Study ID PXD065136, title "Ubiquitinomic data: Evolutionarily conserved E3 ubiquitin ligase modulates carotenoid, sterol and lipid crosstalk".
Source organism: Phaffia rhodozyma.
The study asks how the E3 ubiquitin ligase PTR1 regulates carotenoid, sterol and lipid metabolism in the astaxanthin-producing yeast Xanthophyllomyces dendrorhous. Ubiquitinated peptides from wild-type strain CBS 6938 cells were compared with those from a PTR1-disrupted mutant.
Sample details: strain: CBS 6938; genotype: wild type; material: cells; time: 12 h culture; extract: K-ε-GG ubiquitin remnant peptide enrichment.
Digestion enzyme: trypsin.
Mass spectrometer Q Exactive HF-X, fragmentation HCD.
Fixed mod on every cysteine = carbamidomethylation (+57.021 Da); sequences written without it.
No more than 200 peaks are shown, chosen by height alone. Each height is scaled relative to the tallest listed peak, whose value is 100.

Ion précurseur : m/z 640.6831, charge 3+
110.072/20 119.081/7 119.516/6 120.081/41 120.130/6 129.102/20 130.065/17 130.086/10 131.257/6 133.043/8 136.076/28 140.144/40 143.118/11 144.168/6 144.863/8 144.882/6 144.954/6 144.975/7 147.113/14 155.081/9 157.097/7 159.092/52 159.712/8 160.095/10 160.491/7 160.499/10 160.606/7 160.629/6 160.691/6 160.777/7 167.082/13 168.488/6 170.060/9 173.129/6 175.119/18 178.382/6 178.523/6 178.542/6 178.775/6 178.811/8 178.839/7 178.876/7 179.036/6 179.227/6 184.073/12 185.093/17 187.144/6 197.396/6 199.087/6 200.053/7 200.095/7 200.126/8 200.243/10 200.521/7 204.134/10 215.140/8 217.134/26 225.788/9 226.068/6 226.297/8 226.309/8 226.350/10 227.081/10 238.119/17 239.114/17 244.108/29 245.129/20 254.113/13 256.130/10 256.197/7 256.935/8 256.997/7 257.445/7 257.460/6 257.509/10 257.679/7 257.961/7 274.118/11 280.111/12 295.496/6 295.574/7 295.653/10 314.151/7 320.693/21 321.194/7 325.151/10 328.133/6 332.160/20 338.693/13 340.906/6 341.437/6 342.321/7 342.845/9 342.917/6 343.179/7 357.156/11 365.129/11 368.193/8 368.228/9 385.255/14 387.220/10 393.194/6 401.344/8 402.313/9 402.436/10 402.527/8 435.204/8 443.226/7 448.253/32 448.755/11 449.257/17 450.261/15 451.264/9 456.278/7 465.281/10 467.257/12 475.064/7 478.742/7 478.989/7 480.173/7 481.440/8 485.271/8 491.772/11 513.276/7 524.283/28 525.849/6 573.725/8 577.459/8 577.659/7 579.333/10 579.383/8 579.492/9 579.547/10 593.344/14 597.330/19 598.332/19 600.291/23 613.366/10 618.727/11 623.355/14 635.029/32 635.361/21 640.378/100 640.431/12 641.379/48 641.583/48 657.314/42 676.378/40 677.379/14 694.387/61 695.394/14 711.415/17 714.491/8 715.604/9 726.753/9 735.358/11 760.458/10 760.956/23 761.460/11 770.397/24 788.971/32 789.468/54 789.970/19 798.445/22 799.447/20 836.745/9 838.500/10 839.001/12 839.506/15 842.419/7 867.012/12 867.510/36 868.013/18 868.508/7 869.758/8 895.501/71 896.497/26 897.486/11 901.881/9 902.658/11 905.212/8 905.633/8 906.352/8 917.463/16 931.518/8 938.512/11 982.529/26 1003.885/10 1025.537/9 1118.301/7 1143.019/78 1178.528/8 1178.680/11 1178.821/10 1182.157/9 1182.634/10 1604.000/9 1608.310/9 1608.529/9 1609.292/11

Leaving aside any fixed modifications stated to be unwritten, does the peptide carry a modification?
No reportable modification.

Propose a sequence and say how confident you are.
HTLLGATPFSPSAPGTPLR
Certainty: confident

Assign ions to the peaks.
y1 (175.119) | y3 (385.255) | y6^2 (320.693) | y7 (711.415) | y8 (798.445) | y9 (895.501) | y9^2 (448.253) | y10 (982.529) | y10^2 (491.772) | b2 (239.114) | b4 (465.281) | b6 (593.344) | b7 (694.387) | b9 (938.512) | b10 (1025.537) | b10^2 (513.276) | y3-NH3 (368.228) | y6-NH3 (623.355) | b7-H2O (676.378) | b7-H2O^2 (338.693) | b8-H2O^2 (387.220) | int(PSA-H2O) (238.119) | int(PSA) (256.130) | int(PFS-H2O) (314.151) | int(PFS) (332.160) | imm(H) (110.072) | imm(F) (120.081) | y6^2 isotope (321.194) | y9^2 isotope (448.755) | b7-H2O isotope (677.379) | b7 isotope (695.394) | y8 isotope (799.447) | y9 isotope (896.497)

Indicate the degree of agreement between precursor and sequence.
Against the calculated m/z of 640.6828, the error is +0.5 ppm.

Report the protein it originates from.
SMAD/FHA domain (A0A0F7SRP3), residues 846 to 864.